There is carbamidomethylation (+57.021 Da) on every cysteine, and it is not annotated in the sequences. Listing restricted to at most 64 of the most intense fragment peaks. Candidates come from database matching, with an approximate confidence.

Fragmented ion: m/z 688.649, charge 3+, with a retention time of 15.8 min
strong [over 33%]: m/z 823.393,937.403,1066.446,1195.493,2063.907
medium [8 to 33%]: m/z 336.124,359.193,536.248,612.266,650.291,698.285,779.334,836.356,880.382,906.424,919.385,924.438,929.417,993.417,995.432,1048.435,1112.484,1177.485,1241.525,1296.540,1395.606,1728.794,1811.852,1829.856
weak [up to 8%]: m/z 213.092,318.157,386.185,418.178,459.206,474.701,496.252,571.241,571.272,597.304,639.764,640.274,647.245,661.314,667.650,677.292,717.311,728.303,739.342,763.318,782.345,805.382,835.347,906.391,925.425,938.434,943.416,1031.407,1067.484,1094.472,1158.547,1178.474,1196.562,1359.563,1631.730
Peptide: SM(ox)TPHQHASFTPETHPDK
How sure: 99%
Elemental formula: C88H130N26O30S; Monoisotopic mass: 2062.9167 Da; Matched intensity: 35%; Bond coverage: 12 of 17; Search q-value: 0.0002
Annotation:
336.124 → b3
359.193 → y3
418.178 → b7^2+
496.252 → y4
536.248 → y9^2+
571.272 → y10-NH3^2+
597.304 → y5
612.266 → b11-H2O^2+
698.285 → b6
739.342 → y13-NH3^2+
805.382 → y7-H2O
823.393 → y7
835.347 → b7
906.391 → b8
906.424 → y8-H2O
924.438 → y8
929.417 → b9-CH4SO
993.417 → b9
1158.547 → y10
1241.525 → b11
1631.730 → y14
1728.794 → y15
1811.852 → y16-H2O
1829.856 → y16
2063.907 → precursor

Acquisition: Sample details: extract: PBS wash with protease inhibitors. The proteins were cleaved with trypsin. The instrument was timsTOF Pro.